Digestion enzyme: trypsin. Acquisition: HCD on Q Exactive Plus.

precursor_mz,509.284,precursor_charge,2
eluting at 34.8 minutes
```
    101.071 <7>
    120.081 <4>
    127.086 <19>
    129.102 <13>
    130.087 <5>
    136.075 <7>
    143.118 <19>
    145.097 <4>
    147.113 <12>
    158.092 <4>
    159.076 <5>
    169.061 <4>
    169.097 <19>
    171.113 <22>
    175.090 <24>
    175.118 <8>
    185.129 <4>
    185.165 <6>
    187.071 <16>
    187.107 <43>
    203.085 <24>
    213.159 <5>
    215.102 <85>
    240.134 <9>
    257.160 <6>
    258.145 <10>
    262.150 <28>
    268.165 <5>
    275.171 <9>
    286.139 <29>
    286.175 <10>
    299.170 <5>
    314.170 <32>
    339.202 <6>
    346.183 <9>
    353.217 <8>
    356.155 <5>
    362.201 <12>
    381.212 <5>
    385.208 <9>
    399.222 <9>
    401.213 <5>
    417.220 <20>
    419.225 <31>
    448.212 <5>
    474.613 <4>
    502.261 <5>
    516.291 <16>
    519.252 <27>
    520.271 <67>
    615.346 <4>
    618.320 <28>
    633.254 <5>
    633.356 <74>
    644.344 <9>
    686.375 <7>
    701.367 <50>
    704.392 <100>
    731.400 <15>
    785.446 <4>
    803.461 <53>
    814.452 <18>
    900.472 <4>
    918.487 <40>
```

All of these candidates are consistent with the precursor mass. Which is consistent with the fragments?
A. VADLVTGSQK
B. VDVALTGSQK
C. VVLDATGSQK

B fits best. Matched b and y ions by option: 9 for A, 12 for B and 6 for C.

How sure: 0.99
Annotated peaks: 101.071 [Imm-Q]; 129.102 [y(1)-H2O]; 130.087 [y(1)-NH3]; 143.118 [int. VA-CO]; 147.113 [y(1)]; 159.076 [int. TG]; 171.113 [int. VA]; 185.129 [int. AL]; 187.107 [a(2)]; 215.102 [b(2)]; 257.160 [y(2)-H2O]; 258.145 [y(2)-NH3]; 275.171 [y(2)]; 286.139 [int. DVA]; 286.175 [a(3)]; 314.170 [b(3)]; 362.201 [y(3)]; 385.208 [b(4)]; 399.222 [int. DVAL]; 401.213 [y(4)-H2O]; 419.225 [y(4)]; 502.261 [y(5)-H2O]; 520.271 [y(5)]; 615.346 [y(6)-H2O]; 633.356 [y(6)]; 704.392 [y(7)]; 785.446 [y(8)-H2O]; 803.461 [y(8)]; 900.472 [y(9)-H2O]; 918.487 [y(9)]